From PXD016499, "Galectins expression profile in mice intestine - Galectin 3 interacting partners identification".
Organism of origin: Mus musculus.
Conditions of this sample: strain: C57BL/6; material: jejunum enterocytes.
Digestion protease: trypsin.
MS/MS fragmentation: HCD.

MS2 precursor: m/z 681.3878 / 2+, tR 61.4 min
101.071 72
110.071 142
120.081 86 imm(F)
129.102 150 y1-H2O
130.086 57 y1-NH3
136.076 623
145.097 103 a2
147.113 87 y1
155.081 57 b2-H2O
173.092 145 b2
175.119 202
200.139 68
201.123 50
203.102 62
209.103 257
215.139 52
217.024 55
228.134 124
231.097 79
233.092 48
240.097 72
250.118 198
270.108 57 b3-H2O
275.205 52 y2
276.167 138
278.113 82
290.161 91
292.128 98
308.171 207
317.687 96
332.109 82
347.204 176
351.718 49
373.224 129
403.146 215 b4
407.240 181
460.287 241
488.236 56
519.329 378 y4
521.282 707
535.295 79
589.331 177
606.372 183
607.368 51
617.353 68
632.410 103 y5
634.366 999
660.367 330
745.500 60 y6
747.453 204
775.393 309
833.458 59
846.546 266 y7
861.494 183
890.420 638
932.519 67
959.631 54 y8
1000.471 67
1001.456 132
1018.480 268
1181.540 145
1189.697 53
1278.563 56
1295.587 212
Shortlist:
1. ATDDITLLPFKK, probability 0.99
Mods: none
Calculated mass: 1360.7602 Da
Bonds covered: 8 of 11
Organism: Mus musculus
Measured neutral mass: 1360.761 Da
Further peaks fit a co-eluting peptide: HAVVNLINYQDDAELATR/3 at m/z 681.35, with y1 175.119, b2 209.103, y2 276.167, b3 308.171, y3 347.204, b4 407.240, y4 460.287, b5 521.282, y5 589.331, b6 634.366, y6 660.367, b7 747.453, y7 775.393, b8 861.494, y8 890.420, y9 1018.480, y10 1181.540, y11 1295.587